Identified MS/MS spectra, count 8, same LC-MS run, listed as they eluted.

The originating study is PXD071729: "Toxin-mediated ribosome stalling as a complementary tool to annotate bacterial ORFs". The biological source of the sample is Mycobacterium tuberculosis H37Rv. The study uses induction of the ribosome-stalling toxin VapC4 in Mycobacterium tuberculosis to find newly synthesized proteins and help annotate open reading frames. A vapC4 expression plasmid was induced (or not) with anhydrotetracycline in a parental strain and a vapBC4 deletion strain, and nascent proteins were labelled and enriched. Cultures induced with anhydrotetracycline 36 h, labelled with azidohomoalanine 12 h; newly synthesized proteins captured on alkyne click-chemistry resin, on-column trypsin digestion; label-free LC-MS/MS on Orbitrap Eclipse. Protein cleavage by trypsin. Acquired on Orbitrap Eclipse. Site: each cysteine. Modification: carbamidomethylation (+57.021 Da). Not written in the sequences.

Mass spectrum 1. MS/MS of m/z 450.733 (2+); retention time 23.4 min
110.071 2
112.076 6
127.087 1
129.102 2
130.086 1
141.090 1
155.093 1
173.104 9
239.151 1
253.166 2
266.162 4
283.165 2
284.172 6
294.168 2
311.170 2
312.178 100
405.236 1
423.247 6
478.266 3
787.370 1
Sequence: LGDHPYAK
Estimated confidence: fairly confident, 90%
Alternatives: nothing close
Chemical formula: C41H61N11O12
Share of listed intensity explained: 6%
What each peak is:
- immonium H, 110.071
- y(1)-H2O+, 129.102
- y(1)-NH3+, 130.086
- y(4)+, 478.266
- y(7)+, 787.370

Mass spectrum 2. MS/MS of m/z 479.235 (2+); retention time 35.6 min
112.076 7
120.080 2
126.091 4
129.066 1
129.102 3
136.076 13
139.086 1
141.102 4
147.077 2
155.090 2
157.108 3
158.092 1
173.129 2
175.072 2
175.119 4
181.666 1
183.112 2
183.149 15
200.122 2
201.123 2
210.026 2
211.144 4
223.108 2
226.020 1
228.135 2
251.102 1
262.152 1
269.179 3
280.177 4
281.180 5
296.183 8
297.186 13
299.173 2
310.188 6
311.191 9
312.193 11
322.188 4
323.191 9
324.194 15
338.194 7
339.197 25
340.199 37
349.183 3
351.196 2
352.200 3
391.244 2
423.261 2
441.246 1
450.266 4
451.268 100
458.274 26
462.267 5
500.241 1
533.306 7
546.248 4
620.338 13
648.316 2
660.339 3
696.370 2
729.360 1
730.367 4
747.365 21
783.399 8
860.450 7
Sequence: SSYSALSSR
Estimated confidence: fairly confident, 90%
Alternatives: nothing close
Chemical formula: C39H64N12O16
Share of listed intensity explained: 13%
What each peak is:
- immonium Y, 136.076
- a(2)+, 147.077
- y(1)-H2O+, 157.108
- y(1)-NH3+, 158.092
- b(2)+, 175.072
- y(1)+, 175.119
- y(2)+, 262.152
- y(3)+, 349.183
- y(4)+, 462.267
- y(5)+, 533.306
- y(6)+, 620.338
- y(7)+, 783.399

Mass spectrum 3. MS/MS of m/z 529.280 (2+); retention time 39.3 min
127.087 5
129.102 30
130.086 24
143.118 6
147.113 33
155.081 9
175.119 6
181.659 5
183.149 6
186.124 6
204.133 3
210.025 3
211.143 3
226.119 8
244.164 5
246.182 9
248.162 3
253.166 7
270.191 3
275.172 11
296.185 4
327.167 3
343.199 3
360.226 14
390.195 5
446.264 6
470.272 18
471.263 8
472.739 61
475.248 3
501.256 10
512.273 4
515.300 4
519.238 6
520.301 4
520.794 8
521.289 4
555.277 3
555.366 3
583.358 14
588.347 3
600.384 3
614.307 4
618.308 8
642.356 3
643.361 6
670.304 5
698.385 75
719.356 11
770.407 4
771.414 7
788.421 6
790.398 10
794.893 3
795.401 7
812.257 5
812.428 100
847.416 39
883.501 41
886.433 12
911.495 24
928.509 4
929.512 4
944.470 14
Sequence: IPGATVEDAGK
Estimated confidence: confident, 99%
Alternatives: nothing close
Chemical formula: C45H76N12O17
Share of listed intensity explained: 37%
What each peak is:
- y(1)-H2O+, 129.102
- y(1)-NH3+, 130.086
- y(1)+, 147.113
- a(2)+, 183.149
- y(2)-H2O+, 186.124
- y(2)+, 204.133
- b(2)+, 211.143
- internal PGA, 226.119
- y(3)+, 275.172
- internal PGAT, 327.167
- y(4)+, 390.195
- y(10)++, 472.739
- y(5)+, 519.238
- internal PGATVE, 555.277
- y(6)+, 618.308
- y(7)+, 719.356
- y(8)+, 790.398
- y(9)+, 847.416
- y(10)+, 944.470

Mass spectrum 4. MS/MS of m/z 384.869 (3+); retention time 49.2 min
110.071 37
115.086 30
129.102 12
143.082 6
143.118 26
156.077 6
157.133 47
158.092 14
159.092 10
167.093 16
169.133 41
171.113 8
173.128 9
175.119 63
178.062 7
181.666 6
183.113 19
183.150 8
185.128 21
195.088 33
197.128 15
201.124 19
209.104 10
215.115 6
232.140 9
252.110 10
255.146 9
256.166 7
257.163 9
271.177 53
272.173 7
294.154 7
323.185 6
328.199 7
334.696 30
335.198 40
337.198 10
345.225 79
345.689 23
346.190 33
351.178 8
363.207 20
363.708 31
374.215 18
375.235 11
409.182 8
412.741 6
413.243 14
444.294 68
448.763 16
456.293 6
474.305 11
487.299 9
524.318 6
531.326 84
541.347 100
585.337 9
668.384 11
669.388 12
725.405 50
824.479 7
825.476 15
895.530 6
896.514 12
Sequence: AHAEAWLAQR
Estimated confidence: fairly confident, 90%
Alternatives: nothing close
Chemical formula: C51H77N17O14
Share of listed intensity explained: 13%
What each peak is:
- immonium H, 110.071
- y(1)-NH3+, 158.092
- immonium W, 159.092
- y(1)+, 175.119
- b(2)+, 209.104
- y(3)+, 374.215
- b(4)+, 409.182
- y(4)+, 487.299

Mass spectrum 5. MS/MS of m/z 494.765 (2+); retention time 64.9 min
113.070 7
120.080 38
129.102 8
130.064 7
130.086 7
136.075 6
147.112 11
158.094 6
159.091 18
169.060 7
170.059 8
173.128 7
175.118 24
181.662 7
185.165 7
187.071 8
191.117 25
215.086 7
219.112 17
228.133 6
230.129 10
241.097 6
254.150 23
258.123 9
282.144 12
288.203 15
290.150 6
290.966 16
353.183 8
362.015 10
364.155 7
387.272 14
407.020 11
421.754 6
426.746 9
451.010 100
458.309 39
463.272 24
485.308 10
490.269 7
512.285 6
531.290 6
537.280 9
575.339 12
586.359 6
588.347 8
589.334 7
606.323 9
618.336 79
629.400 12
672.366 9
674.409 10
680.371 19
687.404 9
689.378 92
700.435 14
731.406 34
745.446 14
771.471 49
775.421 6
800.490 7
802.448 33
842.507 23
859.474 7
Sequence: EGIACAVLR
Estimated confidence: confident, 99%
Alternatives: nothing close
Chemical formula: C41H73N13O13S
Share of listed intensity explained: 33%
What each peak is:
- y(1)-NH3+, 158.094
- b(2)-H2O+, 169.060
- y(1)+, 175.118
- b(2)+, 187.071
- b(3)-H2O+, 282.144
- y(2)+, 288.203
- b(4)-H2O+, 353.183
- y(3)+, 387.272
- y(4)+, 458.309
- y(5)+, 618.336
- y(6)+, 689.378
- y(7)+, 802.448
- y(8)+, 859.474

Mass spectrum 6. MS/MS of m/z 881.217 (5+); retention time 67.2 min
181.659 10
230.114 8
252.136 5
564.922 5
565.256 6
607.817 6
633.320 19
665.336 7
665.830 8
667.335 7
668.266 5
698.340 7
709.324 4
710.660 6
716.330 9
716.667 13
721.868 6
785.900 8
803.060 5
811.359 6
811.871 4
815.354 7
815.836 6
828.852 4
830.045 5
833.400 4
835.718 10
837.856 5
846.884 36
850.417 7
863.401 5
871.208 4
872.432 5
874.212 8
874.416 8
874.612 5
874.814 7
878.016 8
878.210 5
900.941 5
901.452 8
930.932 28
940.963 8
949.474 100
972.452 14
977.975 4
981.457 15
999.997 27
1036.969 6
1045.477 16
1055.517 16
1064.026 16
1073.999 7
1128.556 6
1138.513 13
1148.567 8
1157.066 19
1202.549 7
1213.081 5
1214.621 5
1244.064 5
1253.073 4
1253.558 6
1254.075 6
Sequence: SAQEHDKGDRPPSSEAPATQGEQTPTEQIDSQSQQVRPER
Estimated confidence: fairly confident, 90%
Alternatives: nothing close
Chemical formula: C178H285N59O72
Share of listed intensity explained: 72%
What each peak is:
- internal TQ, 230.114
- b(16)+++, 564.922
- b(16)+++ isotope, 565.256
- y(10)++, 607.817
- y(16)+++, 633.320
- y(11)++, 665.336
- b(6)+, 668.266
- b(21)+++, 716.330
- b(21)+++ isotope, 716.667
- y(12)++, 721.868
- y(13)++, 785.900
- b(15)++, 811.359
- b(24)+++, 835.718
- b(16)++, 846.884
- y(14)++, 850.417
- y(15)++, 900.941
- b(18)++, 930.932
- y(16)-NH3++, 940.963
- y(16)++, 949.474
- b(19)-H2O++, 972.452
- b(19)++, 981.457
- y(17)++, 999.997
- b(20)-NH3++, 1036.969
- b(20)++, 1045.477
- y(18)-NH3++, 1055.517
- y(18)++, 1064.026
- b(21)++, 1073.999
- y(19)++, 1128.556
- b(22)++, 1138.513
- y(20)++, 1157.066
- b(23)++, 1202.549
- y(10)+, 1214.621
- b(24)-H2O++, 1244.064
- b(24)++, 1253.073

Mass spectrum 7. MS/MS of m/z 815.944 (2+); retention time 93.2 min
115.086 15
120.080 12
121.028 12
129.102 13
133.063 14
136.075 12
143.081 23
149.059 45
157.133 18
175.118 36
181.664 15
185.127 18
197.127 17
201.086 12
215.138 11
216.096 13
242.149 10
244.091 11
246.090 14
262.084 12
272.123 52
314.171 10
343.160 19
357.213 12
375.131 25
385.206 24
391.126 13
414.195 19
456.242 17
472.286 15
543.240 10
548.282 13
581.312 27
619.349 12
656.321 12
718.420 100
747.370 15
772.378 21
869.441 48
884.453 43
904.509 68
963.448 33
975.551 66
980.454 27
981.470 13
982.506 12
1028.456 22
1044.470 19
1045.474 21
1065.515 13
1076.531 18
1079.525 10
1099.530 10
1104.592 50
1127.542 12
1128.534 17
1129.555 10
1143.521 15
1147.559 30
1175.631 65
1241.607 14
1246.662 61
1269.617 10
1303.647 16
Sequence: AAEIAAEASVPVFTVR
Estimated confidence: confident, 99%
Alternatives: nothing close
Chemical formula: C73H119N19O23
Share of listed intensity explained: 48%
What each peak is:
- a(2)+, 115.086
- immonium F, 120.080
- b(2)+, 143.081
- internal IA-CO, 157.133
- y(1)+, 175.118
- internal IA, 185.127
- internal VP, 197.127
- internal AE, 201.086
- b(3)+, 272.123
- internal AEI, 314.171
- internal AAEA, 343.160
- a(4)+, 357.213
- b(4)+, 385.206
- b(5)+, 456.242
- b(7)+, 656.321
- y(6)+, 718.420
- y(8)+, 904.509
- y(9)+, 975.551
- y(10)+, 1104.592
- y(11)+, 1175.631
- y(12)+, 1246.662

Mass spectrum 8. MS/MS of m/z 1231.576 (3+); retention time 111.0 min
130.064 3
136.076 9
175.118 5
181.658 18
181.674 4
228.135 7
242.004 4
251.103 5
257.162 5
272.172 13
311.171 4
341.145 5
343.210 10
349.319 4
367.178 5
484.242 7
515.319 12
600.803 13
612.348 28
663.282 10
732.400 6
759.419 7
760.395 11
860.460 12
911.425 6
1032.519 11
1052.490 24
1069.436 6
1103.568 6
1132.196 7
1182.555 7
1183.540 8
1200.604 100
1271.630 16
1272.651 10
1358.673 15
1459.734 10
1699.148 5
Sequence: LPTIGDYYEPWTYDYENLTSAPAGDTFPTAAPR
Estimated confidence: fairly confident, 90%
Alternatives: nothing close
Chemical formula: C170H238N38O55
Share of listed intensity explained: 73%
What each peak is:
- immonium Y, 136.076
- y(1)+, 175.118
- internal NL, 228.135
- y(2)+, 272.172
- internal PAGD, 341.145
- y(3)+, 343.210
- internal PTIGD, 484.242
- y(12)++, 600.803
- y(6)+, 612.348
- internal PWTYD, 663.282
- y(7)+, 759.419
- b(7)+, 760.395
- y(8)+, 860.460
- y(10)+, 1032.519
- b(9)+, 1052.490
- y(11)+, 1103.568
- y(12)+, 1200.604
- y(13)+, 1271.630
- y(14)+, 1358.673
- y(15)+, 1459.734